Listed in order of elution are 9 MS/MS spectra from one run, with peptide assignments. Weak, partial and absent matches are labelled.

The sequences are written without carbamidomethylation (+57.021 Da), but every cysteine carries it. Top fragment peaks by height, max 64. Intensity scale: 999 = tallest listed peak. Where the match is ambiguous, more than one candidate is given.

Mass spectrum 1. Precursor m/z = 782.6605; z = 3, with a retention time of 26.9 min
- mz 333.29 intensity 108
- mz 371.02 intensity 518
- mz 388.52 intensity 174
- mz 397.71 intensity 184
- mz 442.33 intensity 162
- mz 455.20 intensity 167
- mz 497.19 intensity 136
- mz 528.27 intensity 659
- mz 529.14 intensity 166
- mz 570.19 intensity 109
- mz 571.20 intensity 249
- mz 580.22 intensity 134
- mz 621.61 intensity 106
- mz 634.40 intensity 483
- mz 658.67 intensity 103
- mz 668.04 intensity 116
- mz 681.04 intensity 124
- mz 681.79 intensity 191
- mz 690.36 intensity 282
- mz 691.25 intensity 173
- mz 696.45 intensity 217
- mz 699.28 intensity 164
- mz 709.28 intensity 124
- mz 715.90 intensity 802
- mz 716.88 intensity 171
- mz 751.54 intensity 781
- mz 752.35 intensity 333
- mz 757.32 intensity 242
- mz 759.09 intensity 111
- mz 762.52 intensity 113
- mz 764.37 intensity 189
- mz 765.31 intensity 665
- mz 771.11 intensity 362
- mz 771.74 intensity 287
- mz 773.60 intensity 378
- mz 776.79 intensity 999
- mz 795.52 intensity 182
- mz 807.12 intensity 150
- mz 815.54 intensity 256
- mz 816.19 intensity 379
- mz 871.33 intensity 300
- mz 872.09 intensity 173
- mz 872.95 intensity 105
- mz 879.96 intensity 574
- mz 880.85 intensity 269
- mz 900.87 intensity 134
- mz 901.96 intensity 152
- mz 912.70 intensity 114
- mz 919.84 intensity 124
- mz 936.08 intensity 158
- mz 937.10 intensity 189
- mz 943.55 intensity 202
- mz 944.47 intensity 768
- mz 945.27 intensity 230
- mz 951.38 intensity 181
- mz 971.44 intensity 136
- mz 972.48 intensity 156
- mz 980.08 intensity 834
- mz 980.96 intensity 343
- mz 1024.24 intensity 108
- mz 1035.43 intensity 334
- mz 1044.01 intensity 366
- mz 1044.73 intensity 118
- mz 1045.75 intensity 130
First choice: QMQAEQEAYNEDDEHPGAQR (prob. 99%)
Theoretical neutral mass: 2344.9615 Da; Share of listed intensity explained: 37%; Stretches of unproven order: Q1-M2, N10-E14, P16-R20
Peak identities: 333.29 = y6(2+) | 528.27 = y5 | 529.14 = y5 M+1 | 570.19 = b5-H2O | 571.20 = b5-NH3 | 634.40 = y11(2+) | 699.28 = b6-NH3 | 715.90 = y12(2+) | 751.54 = y13(2+) | 816.19 = y14(2+) | 879.96 = y15(2+) | 944.47 = y16(2+) | 980.08 = y17(2+) | 1044.01 = y18(2+)

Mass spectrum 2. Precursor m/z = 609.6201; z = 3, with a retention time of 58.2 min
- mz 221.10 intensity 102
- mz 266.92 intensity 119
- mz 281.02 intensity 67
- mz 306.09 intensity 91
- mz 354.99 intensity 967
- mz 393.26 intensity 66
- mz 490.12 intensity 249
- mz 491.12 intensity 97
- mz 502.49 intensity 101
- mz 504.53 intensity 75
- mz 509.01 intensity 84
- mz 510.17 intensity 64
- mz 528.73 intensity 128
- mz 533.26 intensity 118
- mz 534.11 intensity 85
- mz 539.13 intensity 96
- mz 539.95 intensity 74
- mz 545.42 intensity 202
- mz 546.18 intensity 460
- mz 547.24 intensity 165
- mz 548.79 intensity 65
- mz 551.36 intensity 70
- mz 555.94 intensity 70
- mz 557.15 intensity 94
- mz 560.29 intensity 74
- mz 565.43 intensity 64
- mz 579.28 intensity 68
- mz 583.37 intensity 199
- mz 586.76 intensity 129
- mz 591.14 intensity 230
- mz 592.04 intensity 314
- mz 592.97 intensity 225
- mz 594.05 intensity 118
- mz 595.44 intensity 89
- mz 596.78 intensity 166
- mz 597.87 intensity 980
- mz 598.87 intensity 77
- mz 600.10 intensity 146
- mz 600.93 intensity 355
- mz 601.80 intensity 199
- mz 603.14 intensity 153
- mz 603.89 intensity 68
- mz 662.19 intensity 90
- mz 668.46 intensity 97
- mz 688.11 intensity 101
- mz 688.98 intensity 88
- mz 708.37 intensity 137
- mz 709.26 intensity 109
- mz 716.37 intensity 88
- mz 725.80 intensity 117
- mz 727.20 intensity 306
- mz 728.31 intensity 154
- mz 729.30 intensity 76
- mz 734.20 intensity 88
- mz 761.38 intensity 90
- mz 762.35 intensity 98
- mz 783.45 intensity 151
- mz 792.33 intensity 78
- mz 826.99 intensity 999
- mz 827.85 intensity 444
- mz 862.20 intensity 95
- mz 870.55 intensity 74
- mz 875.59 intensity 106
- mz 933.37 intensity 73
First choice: SSSDDELKAWDAEFVK (prob. 99%)
Theoretical neutral mass: 1825.8370 Da; Share of listed intensity explained: 27%; Stretches of unproven order: E6-L7, K8-A9, D11-E13, F14-K16
Peak identities: 354.99 = y6(2+) | 393.26 = y3 | 551.36 = b10-H2O(2+) | 560.29 = b10(2+) | 668.46 = y11(2+) | 708.37 = y6 | 716.37 = b7-H2O | 725.80 = y12(2+) | 734.20 = b7 | 783.45 = y13(2+) | 826.99 = y14(2+) | 870.55 = y15(2+) | 933.37 = b9

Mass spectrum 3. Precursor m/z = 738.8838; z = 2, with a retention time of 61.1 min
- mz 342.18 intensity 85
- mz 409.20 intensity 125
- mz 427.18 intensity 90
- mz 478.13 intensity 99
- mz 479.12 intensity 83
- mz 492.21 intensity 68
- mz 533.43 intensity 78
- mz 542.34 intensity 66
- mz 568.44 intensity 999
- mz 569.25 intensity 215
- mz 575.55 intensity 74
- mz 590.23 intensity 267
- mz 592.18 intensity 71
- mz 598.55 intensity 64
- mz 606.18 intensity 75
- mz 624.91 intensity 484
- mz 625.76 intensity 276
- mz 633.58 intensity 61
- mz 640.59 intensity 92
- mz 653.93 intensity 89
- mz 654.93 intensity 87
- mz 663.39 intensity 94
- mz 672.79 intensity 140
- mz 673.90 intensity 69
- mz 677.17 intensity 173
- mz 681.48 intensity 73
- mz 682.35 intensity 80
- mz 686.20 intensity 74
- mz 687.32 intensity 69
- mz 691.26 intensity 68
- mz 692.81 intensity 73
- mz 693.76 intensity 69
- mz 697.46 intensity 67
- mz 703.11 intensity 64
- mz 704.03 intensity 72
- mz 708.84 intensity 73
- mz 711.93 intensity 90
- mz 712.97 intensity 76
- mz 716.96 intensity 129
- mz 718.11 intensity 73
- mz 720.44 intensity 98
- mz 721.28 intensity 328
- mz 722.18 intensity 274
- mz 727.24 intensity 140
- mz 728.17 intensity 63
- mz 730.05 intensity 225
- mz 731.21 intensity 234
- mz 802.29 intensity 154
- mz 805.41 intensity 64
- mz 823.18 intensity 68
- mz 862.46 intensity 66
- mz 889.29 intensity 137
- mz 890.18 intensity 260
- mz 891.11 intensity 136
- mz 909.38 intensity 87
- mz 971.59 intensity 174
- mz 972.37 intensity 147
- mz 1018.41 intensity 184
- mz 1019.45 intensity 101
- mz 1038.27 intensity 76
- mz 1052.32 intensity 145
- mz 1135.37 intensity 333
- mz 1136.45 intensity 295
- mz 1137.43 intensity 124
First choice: LDLPESTEIFGQK (prob. 99%)
Theoretical neutral mass: 1475.7508 Da; Share of listed intensity explained: 34%; Stretches of unproven order: P4-E5, S6-T7, I9-K13
Peak identities: 342.18 = b3 | 568.44 = y10(2+) or b5 | 592.18 = y5 | 624.91 = y11(2+) | 682.35 = y12(2+) | 721.28 = y6 | 730.05 = precursor-H2O(2+) | 805.41 = y7-NH3 | 909.38 = y8 | 1135.37 = y10 | 1136.45 = y10 M+1

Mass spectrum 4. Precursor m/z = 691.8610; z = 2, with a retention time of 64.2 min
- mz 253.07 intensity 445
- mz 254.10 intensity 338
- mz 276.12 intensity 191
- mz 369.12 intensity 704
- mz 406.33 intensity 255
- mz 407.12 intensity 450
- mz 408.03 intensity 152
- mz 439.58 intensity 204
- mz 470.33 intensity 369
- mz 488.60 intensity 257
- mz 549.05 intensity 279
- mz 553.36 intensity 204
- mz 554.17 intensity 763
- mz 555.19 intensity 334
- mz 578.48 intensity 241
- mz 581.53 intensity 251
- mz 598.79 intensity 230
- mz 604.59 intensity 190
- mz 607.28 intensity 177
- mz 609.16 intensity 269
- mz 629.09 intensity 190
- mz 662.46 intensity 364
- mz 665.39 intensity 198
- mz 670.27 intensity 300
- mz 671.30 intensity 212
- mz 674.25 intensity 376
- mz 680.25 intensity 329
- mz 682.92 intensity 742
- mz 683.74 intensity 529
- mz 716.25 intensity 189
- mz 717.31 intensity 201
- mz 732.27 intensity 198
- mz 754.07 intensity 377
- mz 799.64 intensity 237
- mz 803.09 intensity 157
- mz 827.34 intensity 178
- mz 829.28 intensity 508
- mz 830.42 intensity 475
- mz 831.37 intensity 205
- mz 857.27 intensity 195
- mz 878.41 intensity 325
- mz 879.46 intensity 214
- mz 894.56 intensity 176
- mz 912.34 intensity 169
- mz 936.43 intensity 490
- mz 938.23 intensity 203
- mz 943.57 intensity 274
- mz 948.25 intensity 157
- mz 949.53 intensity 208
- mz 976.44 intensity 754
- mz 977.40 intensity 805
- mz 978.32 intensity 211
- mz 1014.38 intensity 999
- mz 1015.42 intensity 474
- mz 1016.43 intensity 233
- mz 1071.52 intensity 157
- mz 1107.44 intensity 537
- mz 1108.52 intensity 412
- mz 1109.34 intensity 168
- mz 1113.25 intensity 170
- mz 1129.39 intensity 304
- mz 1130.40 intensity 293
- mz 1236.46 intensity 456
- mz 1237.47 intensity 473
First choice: RPDFISIFMEK (prob. 99%)
Theoretical neutral mass: 1381.7064 Da; Share of listed intensity explained: 39%; Stretches of unproven order: R1-P2, F4-I5
Peak identities: 276.12 = y2 | 369.12 = b3 | 407.12 = y3 | 408.03 = y3 M+1 | 554.17 = y4 | 555.19 = y4 M+1 | 629.09 = b5 | 682.92 = precursor-H2O(2+) | 716.25 = b6 | 829.28 = b7 | 976.44 = b8 | 1014.38 = y8 | 1015.42 = y8 M+1 | 1107.44 = b9 | 1108.52 = b9 M+1 | 1129.39 = y9 | 1236.46 = b10

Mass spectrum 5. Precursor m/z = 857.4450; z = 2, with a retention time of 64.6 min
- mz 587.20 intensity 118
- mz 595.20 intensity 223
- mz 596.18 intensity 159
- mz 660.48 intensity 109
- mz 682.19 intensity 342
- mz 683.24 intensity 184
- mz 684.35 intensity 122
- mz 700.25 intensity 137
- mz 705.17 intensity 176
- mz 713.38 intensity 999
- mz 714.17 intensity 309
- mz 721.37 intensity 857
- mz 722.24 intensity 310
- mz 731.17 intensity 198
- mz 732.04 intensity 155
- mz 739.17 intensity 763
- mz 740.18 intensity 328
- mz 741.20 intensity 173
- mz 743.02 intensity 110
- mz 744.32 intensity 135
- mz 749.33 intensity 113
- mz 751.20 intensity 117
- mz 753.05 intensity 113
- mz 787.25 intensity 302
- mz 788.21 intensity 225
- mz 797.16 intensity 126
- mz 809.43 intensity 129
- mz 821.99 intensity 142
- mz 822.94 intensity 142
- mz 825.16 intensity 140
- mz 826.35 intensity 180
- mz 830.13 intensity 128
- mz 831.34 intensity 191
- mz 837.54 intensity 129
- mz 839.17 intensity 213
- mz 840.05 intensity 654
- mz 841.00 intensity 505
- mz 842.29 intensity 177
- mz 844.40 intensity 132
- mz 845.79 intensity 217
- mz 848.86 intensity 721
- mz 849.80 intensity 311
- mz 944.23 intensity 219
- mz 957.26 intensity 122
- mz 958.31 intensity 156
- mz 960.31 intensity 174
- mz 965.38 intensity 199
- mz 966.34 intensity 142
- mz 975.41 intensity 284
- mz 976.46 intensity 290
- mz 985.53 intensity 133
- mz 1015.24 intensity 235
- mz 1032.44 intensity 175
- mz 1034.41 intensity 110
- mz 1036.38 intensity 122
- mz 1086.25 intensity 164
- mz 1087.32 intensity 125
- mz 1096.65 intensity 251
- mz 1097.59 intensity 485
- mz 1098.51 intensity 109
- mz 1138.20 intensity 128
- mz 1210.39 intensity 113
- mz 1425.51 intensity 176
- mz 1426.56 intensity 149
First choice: YVSGVATALLGSGEFSR (prob. 90%)
Theoretical neutral mass: 1712.8733 Da; Share of listed intensity explained: 21%; Stretches of unproven order: Y1-T7, G13-R17
Peak identities: 595.20 = y5 | 682.19 = y6 | 683.24 = y6 M+1 | 731.17 = b8-H2O | 739.17 = y7 | 740.18 = y7 M+1 | 749.33 = b8 | 844.40 = b9-H2O | 965.38 = y9 | 966.34 = y9 M+1 | 975.41 = b10 | 1032.44 = b11 | 1036.38 = y10

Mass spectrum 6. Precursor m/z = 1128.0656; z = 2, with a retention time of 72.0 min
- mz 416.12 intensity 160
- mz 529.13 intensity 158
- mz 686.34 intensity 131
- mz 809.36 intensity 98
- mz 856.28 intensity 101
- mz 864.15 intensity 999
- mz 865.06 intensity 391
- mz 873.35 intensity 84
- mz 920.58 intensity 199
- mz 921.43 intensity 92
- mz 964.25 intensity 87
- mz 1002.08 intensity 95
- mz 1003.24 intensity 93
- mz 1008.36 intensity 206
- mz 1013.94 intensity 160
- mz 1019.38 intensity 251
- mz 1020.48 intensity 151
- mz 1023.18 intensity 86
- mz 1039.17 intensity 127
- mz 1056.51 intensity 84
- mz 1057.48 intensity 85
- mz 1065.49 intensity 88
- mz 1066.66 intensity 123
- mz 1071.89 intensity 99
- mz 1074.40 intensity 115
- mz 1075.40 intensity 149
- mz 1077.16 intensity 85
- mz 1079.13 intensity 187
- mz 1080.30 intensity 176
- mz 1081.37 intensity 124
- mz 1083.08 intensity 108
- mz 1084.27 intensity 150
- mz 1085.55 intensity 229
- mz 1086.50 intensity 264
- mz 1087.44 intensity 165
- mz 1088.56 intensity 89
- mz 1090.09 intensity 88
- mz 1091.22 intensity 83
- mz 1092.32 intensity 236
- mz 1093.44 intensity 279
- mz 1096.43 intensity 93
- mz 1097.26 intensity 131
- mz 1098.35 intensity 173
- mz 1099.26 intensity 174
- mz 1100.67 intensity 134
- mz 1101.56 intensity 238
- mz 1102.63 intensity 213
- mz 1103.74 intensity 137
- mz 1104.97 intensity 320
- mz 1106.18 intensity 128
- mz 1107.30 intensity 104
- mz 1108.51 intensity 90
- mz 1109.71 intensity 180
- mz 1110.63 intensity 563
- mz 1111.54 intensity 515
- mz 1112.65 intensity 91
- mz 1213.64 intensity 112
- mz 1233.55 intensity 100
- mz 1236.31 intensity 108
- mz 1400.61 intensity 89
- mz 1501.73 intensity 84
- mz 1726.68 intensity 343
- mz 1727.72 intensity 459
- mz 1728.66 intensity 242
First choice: DNWLPEGPITIGVTSGASTPDK (prob. 55%)
Peak identities: 416.12 = b3 | 529.13 = b4 | 864.15 = y18(2+) | 920.58 = y19(2+) | 1019.38 = y11 | 1020.48 = y11 M+1 | 1233.55 = y13 | 1726.68 = y18

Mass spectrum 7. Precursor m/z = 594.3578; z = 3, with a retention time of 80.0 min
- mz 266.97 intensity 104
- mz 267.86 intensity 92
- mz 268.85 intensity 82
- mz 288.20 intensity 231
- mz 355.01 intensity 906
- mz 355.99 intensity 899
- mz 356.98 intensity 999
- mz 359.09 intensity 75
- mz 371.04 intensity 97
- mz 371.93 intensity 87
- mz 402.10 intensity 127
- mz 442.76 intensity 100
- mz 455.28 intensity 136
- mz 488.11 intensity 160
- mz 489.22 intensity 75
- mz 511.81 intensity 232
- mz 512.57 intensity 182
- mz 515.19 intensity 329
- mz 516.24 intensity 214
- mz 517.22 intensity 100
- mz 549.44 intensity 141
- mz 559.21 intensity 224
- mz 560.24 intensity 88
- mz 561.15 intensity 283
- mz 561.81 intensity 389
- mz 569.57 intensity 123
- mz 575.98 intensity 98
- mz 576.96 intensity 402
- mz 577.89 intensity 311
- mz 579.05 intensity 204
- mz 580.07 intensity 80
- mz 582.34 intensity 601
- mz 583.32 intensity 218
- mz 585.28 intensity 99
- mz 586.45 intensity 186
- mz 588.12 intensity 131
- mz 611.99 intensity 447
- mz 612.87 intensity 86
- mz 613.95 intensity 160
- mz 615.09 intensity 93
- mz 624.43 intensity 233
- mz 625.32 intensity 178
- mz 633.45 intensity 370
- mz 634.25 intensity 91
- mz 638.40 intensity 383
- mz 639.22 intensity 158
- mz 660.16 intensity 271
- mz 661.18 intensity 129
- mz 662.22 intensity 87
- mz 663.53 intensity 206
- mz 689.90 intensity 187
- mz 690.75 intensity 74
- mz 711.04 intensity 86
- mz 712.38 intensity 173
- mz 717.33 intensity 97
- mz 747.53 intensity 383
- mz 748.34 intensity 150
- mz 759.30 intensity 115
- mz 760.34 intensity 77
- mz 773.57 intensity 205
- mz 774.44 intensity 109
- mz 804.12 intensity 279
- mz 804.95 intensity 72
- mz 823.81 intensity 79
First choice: VPIVTTVAGALVTAEAIR (prob. 90%)
Theoretical neutral mass: 1780.0458 Da; Share of listed intensity explained: 26%; Stretches of unproven order: V1-A10
Peak identities: 288.20 = y2 | 359.09 = y3 | 455.28 = b10(2+) | 488.11 = y4 | 511.81 = b11(2+) | 559.21 = y5 | 560.24 = y5 M+1 | 561.81 = b12(2+) | 611.99 = b13(2+) | 638.40 = b14-H2O(2+) | 660.16 = y6 | 661.18 = y6 M+1 | 747.53 = b16(2+) | 759.30 = y7 | 804.12 = b17(2+)

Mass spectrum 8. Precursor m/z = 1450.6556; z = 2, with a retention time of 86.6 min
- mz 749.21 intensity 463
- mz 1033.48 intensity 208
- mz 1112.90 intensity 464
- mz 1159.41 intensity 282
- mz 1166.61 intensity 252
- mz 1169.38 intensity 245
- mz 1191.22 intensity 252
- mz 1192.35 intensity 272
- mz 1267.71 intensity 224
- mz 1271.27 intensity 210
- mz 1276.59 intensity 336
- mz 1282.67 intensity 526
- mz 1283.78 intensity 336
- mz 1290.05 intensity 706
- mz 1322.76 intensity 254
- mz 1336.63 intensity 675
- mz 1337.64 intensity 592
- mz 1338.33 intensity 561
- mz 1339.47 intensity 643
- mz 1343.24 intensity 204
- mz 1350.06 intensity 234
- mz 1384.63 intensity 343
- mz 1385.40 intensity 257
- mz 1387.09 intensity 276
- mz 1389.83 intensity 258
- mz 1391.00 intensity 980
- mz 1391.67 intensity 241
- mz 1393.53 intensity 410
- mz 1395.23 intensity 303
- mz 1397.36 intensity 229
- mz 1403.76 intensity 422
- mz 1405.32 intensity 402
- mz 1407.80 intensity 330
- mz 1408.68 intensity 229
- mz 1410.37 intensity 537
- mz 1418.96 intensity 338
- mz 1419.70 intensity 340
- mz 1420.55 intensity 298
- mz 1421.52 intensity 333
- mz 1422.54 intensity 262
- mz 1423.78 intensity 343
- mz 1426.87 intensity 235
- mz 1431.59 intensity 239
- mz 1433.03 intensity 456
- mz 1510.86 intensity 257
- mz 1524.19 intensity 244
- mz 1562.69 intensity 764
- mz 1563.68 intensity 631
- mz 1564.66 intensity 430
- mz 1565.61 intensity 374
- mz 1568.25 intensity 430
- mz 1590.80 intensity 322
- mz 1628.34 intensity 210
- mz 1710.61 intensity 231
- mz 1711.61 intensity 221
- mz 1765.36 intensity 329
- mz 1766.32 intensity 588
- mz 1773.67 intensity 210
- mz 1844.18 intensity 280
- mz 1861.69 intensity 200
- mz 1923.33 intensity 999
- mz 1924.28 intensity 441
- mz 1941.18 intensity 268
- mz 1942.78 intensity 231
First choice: WANVYDPDDDFPEPAEYTDMIGVLK (prob. 60%)
Peak identities: 749.21 = b6 | 1336.63 = y12 | 1337.64 = y12 M+1 | 1338.33 = b11 | 1562.69 = y14 | 1563.68 = y14 M+1 | 1861.69 = b16

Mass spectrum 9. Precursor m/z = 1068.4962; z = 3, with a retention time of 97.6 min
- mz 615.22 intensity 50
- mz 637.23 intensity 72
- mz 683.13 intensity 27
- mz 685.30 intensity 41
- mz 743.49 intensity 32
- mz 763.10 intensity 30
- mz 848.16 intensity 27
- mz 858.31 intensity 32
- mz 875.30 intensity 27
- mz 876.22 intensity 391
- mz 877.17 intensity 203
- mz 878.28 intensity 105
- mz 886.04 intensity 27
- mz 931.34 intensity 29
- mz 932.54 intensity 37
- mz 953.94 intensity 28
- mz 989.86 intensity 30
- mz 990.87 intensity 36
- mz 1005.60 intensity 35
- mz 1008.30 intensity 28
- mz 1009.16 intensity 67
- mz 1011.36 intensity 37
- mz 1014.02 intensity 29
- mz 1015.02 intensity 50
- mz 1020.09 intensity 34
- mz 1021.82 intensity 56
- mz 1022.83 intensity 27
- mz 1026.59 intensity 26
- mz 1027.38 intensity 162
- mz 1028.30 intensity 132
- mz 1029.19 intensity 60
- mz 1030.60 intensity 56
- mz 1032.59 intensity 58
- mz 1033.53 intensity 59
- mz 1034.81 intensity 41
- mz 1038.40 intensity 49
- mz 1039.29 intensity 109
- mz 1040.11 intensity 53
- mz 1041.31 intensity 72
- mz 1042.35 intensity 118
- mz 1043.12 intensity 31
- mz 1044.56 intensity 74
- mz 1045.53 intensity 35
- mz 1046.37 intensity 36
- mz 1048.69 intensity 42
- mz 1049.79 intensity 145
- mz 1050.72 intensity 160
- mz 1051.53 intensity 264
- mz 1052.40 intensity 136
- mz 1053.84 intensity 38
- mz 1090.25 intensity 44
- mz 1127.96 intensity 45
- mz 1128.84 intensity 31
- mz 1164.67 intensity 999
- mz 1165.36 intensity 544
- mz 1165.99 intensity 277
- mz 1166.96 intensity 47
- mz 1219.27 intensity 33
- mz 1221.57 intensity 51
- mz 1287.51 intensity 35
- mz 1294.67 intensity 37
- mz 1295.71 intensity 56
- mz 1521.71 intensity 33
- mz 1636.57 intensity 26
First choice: DVDCCLIPESPFYLEGPGGLYEFIEQR (prob. 60%)
Peak identities: 858.31 = b7-H2O | 876.22 = b7 | 877.17 = b7 M+1 | 886.04 = y15(2+) | 1051.53 = y18(2+) | 1164.67 = y20(2+)

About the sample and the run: The digesting enzyme was trypsin. Fragmentation mode: CID. The fragment scans are low resolution (about ±0.5 m/z).